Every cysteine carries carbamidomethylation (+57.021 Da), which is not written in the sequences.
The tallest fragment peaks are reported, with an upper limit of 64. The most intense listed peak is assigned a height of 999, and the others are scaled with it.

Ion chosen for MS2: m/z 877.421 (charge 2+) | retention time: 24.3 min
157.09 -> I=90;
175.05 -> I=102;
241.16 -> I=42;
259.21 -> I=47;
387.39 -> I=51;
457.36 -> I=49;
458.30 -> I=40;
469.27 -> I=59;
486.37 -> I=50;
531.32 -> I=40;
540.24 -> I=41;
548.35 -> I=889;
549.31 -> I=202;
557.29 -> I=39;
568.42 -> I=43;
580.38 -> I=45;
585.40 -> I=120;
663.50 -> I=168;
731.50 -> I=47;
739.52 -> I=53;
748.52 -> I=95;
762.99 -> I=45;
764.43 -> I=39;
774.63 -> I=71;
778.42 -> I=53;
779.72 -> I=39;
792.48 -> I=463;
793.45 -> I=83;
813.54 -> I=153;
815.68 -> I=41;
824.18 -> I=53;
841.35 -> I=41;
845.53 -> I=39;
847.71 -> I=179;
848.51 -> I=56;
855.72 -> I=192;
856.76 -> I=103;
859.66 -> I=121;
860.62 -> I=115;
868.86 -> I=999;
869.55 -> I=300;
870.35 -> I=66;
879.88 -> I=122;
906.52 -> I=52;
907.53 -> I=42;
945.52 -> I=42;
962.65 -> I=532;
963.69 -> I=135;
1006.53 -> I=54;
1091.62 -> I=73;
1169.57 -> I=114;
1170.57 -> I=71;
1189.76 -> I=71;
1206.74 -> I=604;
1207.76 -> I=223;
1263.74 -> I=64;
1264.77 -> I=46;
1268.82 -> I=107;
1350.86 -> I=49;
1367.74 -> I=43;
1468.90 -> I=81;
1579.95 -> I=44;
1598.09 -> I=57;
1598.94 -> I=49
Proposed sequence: RETVVYVDEDGSQTR
P(correct): 0.99
Formula: C72H116N22O29 | Calculated mass: 1752.8279 Da | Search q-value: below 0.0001 | Protein's organism: Toxoplasma gondii | Measured neutral mass: 1752.827 Da | Order taken from the database: R1-E2, S12-T14
Assignments:
157.09 y1-H2O
175.05 y1
259.21 y2-NH3
469.27 b4-NH3
486.37 b4
531.32 y5-NH3
548.35 y5
549.31 y5 M+1
568.42 b5-NH3
585.40 b5
663.50 y6
731.50 b6-NH3
748.52 b6
774.63 y7-H2O
792.48 y7
793.45 y7 M+1
847.71 b7
868.86 precursor-H2O²⁺
945.52 b8-NH3
962.65 b8
963.69 b8 M+1
1006.53 y9
1091.62 b9
1169.57 y10
1170.57 y10 M+1
1189.76 b10-NH3
1206.74 b10
1207.76 b10 M+1
1263.74 b11
1264.77 b11 M+1
1268.82 y11
1367.74 y12
1468.90 y13

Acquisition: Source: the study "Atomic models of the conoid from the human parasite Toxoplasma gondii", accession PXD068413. Sample source (organism): Toxoplasma gondii. The digest was prepared with trypsin. MS instrument: Orbitrap Eclipse. Fragment masses are of low resolution, good to about 0.5 m/z.